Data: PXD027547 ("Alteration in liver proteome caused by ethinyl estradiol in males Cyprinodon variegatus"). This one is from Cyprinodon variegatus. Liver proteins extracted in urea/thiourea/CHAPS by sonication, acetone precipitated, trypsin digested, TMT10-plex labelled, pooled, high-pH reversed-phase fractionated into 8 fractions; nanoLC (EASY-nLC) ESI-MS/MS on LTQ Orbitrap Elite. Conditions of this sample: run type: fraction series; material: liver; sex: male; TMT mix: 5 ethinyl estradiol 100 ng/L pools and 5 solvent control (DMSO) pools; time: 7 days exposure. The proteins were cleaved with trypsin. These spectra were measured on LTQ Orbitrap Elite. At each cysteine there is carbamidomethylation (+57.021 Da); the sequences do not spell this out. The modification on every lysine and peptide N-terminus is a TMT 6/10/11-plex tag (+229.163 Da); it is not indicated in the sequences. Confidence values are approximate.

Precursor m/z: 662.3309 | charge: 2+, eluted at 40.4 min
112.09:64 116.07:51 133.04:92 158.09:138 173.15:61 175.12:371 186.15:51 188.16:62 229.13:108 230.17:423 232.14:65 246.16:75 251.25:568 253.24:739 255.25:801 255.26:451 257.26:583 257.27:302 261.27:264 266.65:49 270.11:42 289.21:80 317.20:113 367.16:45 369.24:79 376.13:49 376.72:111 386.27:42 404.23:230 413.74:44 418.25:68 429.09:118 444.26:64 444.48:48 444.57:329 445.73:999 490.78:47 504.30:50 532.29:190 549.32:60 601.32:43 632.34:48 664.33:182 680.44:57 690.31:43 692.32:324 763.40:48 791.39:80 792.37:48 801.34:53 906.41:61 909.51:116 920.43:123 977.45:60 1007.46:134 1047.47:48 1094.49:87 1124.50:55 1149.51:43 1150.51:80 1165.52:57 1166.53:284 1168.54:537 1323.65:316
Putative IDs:
1) STNCVEGTAR (very high, 99%)
PTMs: only the fixed ones | Matched intensity: 31% | Bond coverage: 8 of 9 | Cleavage: one end was not made by the enzyme | Stretches of unproven order: G7-T8
Identified fragments: immonium R-NH3 (112.09) | immonium C(cam) (133.04) | y1-NH3+ (158.09) | y1+ (175.12) | y2-NH3+ (229.13) | tag ion (230.17) | y2+ (246.16) | a1+ (289.21) | b1+ (317.20) | int(TNC) (376.13) | y4+ (404.23) | b2+ (418.25) | a3+ (504.30) | b3+ (532.29) | y6+ (632.34) | a4+ (664.33) | b4+ (692.32) | a5+ (763.40) | b5+ (791.39) | y7+ (792.37) | y8+ (906.41) | b6+ (920.43) | y9+ (1007.46) | precursor+ (1323.65)